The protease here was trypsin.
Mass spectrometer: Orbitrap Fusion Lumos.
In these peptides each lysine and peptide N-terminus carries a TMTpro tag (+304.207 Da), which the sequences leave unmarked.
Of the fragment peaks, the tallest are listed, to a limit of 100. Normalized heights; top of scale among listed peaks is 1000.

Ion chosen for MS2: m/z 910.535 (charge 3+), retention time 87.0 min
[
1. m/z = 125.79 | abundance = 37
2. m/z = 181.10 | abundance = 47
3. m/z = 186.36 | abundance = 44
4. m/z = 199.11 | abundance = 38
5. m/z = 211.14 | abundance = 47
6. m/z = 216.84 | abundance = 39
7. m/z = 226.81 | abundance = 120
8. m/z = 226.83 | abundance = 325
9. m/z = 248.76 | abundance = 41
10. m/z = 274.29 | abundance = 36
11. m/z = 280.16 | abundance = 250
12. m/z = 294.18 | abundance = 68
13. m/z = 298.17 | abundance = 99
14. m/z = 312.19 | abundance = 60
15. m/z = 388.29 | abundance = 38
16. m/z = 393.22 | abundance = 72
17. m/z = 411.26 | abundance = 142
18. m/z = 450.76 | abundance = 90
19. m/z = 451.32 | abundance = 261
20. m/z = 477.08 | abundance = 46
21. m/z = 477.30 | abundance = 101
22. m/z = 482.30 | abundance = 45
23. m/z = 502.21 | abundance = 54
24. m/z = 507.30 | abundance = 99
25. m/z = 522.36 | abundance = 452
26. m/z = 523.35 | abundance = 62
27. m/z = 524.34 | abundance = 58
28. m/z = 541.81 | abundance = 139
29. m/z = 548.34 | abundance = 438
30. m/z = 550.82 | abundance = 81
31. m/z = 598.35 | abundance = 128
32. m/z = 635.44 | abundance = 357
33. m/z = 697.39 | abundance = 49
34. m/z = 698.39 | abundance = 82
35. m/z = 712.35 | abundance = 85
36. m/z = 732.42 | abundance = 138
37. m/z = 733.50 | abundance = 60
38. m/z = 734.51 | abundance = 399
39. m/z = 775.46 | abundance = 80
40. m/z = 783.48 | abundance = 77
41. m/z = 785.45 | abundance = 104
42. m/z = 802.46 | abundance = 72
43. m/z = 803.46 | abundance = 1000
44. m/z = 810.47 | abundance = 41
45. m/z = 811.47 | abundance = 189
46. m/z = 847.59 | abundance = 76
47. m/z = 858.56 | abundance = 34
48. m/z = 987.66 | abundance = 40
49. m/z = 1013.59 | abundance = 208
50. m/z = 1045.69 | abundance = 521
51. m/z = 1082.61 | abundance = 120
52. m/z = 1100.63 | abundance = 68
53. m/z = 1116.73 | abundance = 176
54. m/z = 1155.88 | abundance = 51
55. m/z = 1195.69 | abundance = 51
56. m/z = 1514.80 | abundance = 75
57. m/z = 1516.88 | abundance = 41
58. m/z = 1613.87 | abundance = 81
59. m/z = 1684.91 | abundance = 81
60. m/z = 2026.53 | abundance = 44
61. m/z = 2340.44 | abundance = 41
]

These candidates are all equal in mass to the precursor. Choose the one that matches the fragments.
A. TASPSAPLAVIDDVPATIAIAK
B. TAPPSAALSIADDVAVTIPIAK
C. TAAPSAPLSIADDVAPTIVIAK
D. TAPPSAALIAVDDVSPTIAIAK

C

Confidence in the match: 0.99
Labelled peaks: {"803.46": "b6", "1045.69": "y7", "522.36": "y2", "548.34": "b3", "734.51": "y4", "635.44": "y3", "451.32": "y1", "280.16": "PLS-H2O internal", "1013.59": "b8", "1116.73": "y8", "411.26": "PLSI internal", "732.42": "b5", "1082.61": "b9-H2O", "785.45": "b6-H2O", "477.30": "b2", "298.17": "PLS internal", "1684.91": "b15", "1613.87": "b14", "775.46": "a6", "847.59": "y5", "1514.80": "b13", "294.18": "PTI-H2O internal", "1100.63": "b9", "523.35": "y7 2+", "312.19": "PTI internal", "1195.69": "b10-H2O", "211.14": "PL internal", "181.10": "PT-H2O internal", "482.30": "PLSIA internal", "1516.88": "y12", "199.11": "PT internal"}